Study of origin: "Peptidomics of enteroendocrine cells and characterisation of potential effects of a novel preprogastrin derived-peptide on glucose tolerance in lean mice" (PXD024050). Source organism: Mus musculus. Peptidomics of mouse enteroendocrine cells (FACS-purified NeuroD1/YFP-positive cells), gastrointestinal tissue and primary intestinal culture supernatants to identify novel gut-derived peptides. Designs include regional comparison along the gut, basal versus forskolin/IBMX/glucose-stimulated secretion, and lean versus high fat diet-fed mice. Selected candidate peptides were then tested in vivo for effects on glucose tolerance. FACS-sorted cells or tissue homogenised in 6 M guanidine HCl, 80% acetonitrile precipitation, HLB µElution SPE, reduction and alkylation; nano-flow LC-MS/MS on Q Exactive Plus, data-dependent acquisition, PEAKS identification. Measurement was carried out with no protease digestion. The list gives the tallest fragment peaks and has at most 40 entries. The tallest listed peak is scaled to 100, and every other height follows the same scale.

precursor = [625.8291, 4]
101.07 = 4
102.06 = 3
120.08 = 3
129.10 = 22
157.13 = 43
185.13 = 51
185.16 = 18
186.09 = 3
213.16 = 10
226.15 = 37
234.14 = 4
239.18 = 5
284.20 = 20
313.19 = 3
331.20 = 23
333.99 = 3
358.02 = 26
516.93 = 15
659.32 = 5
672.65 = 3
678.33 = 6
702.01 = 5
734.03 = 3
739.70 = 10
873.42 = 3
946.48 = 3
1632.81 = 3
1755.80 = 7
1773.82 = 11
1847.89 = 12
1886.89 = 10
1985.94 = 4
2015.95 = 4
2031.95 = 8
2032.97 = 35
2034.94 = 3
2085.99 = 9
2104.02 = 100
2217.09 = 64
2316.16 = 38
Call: ALVLAGQSQGKEDKEAQESSLPKS (confidence 0.90)
Mods: none
Molecular formula: C105H178N30O40
Precursor error: +2.3 ppm
Share of listed intensity explained: 80%
Backbone bonds with an ion: 10 of 23
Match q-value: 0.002
Protein: Gastric inhibitory polypeptide (Gip, P48756)
Protein's organism: Mus musculus
Peak labels: 234.14 -> y(2), 331.20 -> y(3), 946.48 -> y(9), 1632.81 -> y(15), 1847.89 -> y(17), 659.32 -> y(18)³⁺, 2032.97 -> y(19), 678.33 -> y(19)³⁺, 2104.02 -> y(20), 702.01 -> y(20)³⁺, 2217.09 -> y(21), 739.70 -> y(21)³⁺, 2316.16 -> y(22), 185.13 -> b(2), 284.20 -> b(3), 313.19 -> y(3)-H2O, 2015.95 -> y(19)-NH3, 2085.99 -> y(20)-H2O, 157.13 -> a(2), 185.16 -> int LV-CO, 186.09 -> int GQ, 213.16 -> int LV, 226.15 -> int PK, 101.07 -> imm Q, 102.06 -> imm E